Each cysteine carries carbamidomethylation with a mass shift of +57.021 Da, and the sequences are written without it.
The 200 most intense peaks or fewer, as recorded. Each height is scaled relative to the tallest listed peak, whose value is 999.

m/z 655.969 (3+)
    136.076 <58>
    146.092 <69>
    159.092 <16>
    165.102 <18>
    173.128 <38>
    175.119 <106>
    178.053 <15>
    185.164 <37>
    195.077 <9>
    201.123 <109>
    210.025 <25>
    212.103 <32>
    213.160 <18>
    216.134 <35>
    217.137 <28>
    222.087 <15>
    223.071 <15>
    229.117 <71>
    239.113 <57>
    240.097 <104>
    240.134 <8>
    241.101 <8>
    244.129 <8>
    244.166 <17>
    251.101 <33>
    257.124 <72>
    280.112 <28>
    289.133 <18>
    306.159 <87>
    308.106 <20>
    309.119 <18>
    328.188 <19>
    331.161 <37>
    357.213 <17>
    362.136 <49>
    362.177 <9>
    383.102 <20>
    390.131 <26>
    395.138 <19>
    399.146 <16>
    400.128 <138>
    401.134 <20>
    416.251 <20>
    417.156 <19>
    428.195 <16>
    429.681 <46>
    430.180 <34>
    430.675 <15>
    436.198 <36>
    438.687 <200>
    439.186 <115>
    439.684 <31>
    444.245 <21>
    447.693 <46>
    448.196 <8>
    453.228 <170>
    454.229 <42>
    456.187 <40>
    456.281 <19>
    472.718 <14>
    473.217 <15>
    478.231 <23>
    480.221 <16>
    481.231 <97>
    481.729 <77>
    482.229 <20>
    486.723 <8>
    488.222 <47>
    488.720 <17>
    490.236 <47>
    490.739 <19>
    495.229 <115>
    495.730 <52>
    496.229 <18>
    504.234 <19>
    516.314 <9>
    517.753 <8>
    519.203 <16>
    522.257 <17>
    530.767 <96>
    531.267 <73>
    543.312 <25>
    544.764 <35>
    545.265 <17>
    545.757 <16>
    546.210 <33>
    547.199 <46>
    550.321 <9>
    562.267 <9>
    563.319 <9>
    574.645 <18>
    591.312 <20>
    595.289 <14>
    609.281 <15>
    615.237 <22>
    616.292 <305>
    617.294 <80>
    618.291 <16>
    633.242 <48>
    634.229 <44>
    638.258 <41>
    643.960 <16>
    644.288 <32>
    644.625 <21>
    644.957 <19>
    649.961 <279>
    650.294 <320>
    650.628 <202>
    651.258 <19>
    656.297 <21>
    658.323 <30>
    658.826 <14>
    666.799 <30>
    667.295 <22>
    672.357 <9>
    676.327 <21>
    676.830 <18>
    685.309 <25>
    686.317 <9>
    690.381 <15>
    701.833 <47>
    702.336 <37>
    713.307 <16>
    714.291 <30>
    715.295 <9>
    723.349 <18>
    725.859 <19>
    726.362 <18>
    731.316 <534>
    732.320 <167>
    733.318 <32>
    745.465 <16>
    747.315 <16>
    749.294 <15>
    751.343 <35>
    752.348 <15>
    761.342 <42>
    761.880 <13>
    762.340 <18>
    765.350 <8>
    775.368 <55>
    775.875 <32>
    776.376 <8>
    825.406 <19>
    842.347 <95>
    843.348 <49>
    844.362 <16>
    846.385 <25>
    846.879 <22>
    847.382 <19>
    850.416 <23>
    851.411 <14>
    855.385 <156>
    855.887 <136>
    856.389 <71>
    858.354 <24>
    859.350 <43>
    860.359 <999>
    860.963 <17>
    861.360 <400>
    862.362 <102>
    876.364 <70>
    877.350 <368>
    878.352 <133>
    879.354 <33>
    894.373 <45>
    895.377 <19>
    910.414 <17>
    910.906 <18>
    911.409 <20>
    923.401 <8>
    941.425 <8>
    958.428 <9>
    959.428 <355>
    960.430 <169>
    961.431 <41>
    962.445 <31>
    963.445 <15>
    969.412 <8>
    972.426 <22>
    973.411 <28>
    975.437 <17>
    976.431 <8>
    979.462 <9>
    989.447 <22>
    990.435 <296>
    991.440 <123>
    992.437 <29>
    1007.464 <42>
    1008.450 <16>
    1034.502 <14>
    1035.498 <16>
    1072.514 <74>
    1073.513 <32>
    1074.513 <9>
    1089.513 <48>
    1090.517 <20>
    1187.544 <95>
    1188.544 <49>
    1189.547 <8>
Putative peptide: QQCFSKDIVEN[Deamidated]YFMR (99%)
Modified residues: deamidation on N11
Theoretical neutral mass: 1964.8761 Da
Intensity explained: 80%
Backbone bonds with an ion: 13 of 14
Taxon: Homo sapiens
Neutral mass: 1964.885 Da
Assignments:
  175.12 y1
  306.16 y2
  453.23 y3
  616.29 y4
  731.32 y5
  860.36 y6
  959.43 y7
  480.22 y7++
  1072.51 y8
  1187.54 y9
  658.32 y10++
  701.83 y11++
  775.37 y12++
  855.39 y13++
  257.12 b2
  417.16 b3
  651.26 b5
  894.37 b7
  447.69 b7++
  1007.46 b8
  504.23 b8++
  289.13 y2-NH3
  436.20 y3-NH3
  714.29 y5-NH3
  842.35 y6-H2O
  941.43 y7-H2O
  846.39 y13-H2O++
  910.41 y14-H2O++
  239.11 b2-H2O
  240.10 b2-NH3
  399.15 b3-H2O
  400.13 b3-NH3
  546.21 b4-H2O
  547.20 b4-NH3
  633.24 b5-H2O
  634.23 b5-NH3
  761.34 b6-H2O
  876.36 b7-H2O
  877.35 b7-NH3
  438.69 b7-H2O++
  989.45 b8-H2O
  990.44 b8-NH3
  495.23 b8-H2O++
  1089.51 b9-NH3
  544.76 b9-H2O++
  609.28 b10-H2O++
  666.80 b11-H2O++
  979.46 a8
  649.96 parent-H2O+++
  185.16 int IV-CO
  201.12 int DI-CO
  213.16 int IV
  216.13 int SK
  229.12 int DI
  244.13 int KD
  280.11 int CF-CO
  308.11 int CF
  328.19 int DIV
  331.16 int SKD
  357.21 int KDI
  395.14 int CFS
  444.25 int SKDI
  456.28 int KDIV
  478.23 int FSKD
  136.08 immonium Y
  241.10 b2-NH3 isotope
  401.13 b3-NH3 isotope
  439.19 b7-H2O++ isotope
  439.68 b7-H2O++ 2nd isotope
  448.20 b7++ isotope
  454.23 y3 isotope
  495.73 b8-H2O++ isotope
  496.23 b8-H2O++ 2nd isotope
  545.27 b9-H2O++ isotope
  617.29 y4 isotope
  650.29 parent-H2O+++ isotope
  650.63 parent-H2O+++ 2nd isotope
  658.83 y10++ isotope
  667.30 b11-H2O++ isotope
  702.34 y11++ isotope
  715.30 y5-NH3 isotope
  732.32 y5 isotope
  733.32 y5 2nd isotope
  762.34 b6-H2O isotope
  775.88 y12++ isotope
  776.38 y12++ 2nd isotope
  843.35 y6-H2O isotope
  846.88 y13-H2O++ isotope
  847.38 y13-H2O++ 2nd isotope
  855.89 y13++ isotope
  856.39 y13++ 2nd isotope
  861.36 y6 isotope
  862.36 y6 2nd isotope
  878.35 b7-NH3 isotope
  879.35 b7-NH3 2nd isotope
  895.38 b7 isotope
  960.43 y7 isotope
  961.43 y7 2nd isotope
  991.44 b8-NH3 isotope
  992.44 b8-NH3 2nd isotope
  1073.51 y8 isotope
  1074.51 y8 2nd isotope
  1090.52 b9-NH3 isotope
  1188.54 y9 isotope
  1189.55 y9 2nd isotope

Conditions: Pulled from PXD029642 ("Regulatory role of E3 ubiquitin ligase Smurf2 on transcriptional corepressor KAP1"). The sample is from Homo sapiens. Conditions of this sample: strain: HEK293T; material: cells; genotype: FLAG-KAP1 overexpression. Proteolytic enzyme: trypsin. Instrument and fragmentation method: Q Exactive, HCD.